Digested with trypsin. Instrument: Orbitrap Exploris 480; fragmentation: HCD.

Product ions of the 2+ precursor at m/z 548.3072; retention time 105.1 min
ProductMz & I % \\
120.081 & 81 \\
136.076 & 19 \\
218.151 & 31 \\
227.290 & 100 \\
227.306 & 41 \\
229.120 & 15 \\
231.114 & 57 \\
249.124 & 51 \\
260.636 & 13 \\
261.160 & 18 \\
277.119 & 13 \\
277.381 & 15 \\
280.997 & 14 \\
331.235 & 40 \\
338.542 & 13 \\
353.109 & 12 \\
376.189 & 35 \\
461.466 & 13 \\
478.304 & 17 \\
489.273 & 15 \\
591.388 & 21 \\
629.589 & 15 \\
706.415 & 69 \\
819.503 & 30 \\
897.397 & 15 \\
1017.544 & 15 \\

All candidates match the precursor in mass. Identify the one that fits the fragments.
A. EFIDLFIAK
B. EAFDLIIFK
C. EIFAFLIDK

Final answer: A, EFIDLFIAK. The b and y ion matches total 7 for A, 0 for B and 1 for C.

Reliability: almost certain
Peak identities: immonium F 120.081 | y2 218.151 | internal ID 229.120 | a2 249.124 | internal FI 261.160 | b2 277.119 | y3 331.235 | internal FID 376.189 | y4 478.304 | internal FIDL 489.273 | y5 591.388 | y6 706.415 | y7 819.503